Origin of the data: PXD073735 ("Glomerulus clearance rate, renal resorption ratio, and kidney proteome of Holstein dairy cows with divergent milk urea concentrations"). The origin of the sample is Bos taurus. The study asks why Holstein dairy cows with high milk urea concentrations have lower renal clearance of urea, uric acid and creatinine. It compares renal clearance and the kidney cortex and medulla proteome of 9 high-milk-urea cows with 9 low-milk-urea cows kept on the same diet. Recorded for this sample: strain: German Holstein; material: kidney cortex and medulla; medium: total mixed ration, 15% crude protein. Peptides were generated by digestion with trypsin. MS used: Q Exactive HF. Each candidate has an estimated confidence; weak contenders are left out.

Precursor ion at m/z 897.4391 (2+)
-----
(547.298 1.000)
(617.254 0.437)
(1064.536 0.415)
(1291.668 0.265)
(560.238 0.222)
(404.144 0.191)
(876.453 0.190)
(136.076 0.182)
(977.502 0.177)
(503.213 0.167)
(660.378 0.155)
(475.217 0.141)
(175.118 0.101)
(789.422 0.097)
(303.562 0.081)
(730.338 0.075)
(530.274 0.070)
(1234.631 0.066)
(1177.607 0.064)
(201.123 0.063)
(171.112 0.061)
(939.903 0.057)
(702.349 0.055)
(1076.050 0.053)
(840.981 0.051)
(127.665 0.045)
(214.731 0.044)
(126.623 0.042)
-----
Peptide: [Gln->pyro-Glu]-QEYVGGISTSEIPQFR (low) / [Gln->pyro-Glu]-QEYVGGLSTSEIPQFR (low)
Marked peaks under the best match:
-----
(547.298 1.000) y(4)
(617.254 0.437) b(6)
(1064.536 0.415) y(9)
(1291.668 0.265) y(12)
(560.238 0.222) b(5)
(404.144 0.191) b(3)
(876.453 0.190) y(7)
(136.076 0.182) Imm-Y
(977.502 0.177) y(8)
(503.213 0.167) b(4)
(660.378 0.155) y(5)
(475.217 0.141) a(4)
(175.118 0.101) y(1)
(789.422 0.097) y(6)
(303.562 0.081) unassigned
(730.338 0.075) b(7)
(530.274 0.070) y(4)-17
(1234.631 0.066) y(11)
(1177.607 0.064) y(10)
(201.123 0.063) int(IS)
(171.112 0.061) int(GI)
(939.903 0.057) unassigned
(702.349 0.055) unassigned
(1076.050 0.053) unassigned
(840.981 0.051) unassigned
(127.665 0.045) unassigned
(214.731 0.044) unassigned
(126.623 0.042) unassigned
-----